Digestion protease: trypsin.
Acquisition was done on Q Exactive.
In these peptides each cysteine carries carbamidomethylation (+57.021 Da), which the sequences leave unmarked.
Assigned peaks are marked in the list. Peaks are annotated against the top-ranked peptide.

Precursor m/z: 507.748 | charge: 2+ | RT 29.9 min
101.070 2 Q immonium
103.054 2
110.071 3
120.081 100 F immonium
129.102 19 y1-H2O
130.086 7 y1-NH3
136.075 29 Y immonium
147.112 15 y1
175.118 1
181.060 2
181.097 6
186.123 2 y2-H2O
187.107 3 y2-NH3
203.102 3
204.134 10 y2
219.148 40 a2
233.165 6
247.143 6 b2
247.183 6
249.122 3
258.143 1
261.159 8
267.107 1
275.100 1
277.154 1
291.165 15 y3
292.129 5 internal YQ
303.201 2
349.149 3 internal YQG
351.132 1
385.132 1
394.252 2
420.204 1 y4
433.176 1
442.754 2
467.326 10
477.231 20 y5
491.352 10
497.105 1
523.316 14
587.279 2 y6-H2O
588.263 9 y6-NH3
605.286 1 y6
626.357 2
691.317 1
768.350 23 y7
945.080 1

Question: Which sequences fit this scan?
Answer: FVYQGESGK
Probability correct: 99%
Close rivals: none

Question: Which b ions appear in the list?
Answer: b2.

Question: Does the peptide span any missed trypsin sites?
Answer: None were missed.

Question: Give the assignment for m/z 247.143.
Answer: The peak at m/z 247.143 is the ion b2, which here means the first 2 residues (FV), charge 1+.